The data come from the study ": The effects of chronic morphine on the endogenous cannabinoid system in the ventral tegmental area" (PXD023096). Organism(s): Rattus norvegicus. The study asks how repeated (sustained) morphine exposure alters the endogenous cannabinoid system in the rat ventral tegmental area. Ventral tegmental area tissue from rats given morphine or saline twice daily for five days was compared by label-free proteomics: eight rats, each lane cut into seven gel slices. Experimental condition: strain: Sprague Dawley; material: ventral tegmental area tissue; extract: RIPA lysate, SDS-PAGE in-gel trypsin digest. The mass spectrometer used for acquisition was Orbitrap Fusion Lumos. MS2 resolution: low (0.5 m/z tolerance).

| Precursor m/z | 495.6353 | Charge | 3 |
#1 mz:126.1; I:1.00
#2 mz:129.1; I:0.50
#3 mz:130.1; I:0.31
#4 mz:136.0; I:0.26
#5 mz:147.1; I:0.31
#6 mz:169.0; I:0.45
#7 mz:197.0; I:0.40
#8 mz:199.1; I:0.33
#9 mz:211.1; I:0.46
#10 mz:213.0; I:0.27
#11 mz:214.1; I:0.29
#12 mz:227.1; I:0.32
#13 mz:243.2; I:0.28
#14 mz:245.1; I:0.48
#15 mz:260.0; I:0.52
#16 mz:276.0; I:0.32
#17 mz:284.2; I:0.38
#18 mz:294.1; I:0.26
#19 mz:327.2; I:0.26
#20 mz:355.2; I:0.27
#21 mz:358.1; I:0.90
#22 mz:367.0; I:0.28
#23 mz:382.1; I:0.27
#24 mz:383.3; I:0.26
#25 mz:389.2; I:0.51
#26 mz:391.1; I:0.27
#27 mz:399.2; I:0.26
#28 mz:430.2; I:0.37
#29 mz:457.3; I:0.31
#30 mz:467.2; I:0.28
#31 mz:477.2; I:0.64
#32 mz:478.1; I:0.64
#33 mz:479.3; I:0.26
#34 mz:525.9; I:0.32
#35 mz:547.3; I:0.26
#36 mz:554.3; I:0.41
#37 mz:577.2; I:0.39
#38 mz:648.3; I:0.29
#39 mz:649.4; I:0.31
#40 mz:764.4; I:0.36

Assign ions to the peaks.
y1+ +K: 147.1
y2+ +L: 260.0
y4+ +GI: 430.2
y5+ +F: 577.2
y6+ +A: 648.3
b2+ +M[Oxidation]P: 245.1
b3+ +I: 358.1
b5+ +PV: 554.3
y1-H2O+: 129.1
y2-NH3+: 243.2
y3-H2O+: 355.2

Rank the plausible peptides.
M[Oxidation]PIPVIK[Acetyl]AFGILK
Match probability: 0.99